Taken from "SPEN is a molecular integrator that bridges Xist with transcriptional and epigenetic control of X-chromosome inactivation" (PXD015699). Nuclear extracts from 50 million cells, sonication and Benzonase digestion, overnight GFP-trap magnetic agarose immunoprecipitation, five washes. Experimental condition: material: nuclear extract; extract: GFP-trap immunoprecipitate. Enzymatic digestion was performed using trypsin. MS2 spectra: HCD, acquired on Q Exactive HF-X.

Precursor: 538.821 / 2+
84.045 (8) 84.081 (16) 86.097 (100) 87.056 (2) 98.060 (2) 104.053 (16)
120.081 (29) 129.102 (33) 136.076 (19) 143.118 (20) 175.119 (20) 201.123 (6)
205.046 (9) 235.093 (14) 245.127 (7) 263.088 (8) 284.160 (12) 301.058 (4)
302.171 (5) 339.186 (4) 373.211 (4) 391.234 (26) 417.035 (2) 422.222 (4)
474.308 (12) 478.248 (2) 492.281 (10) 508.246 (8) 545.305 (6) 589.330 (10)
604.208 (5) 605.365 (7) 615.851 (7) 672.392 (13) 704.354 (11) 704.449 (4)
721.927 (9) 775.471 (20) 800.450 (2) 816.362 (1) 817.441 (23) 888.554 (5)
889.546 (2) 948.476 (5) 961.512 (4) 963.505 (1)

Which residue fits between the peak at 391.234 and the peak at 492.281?
Between the peaks lies a gap of 101.047, matching threonine (T), for which the residue mass is 101.048.

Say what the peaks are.
- 84.08: imm(K-NH3)
- 86.10: imm(L/I)
- 120.08: imm(F)
- 129.10: y1-H2O
- 201.12: SI internal
- 245.13: PF internal
- 284.16: b3-H2O
- 302.17: b3
- 373.21: b4
- 391.23: y3
- 492.28: y4
- 605.37: y5
- 775.47: y7
- 888.55: y8

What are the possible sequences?
TSIAVITPFK
Match confidence: 0.99

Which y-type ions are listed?
y3, y4, y5, y7 and y8.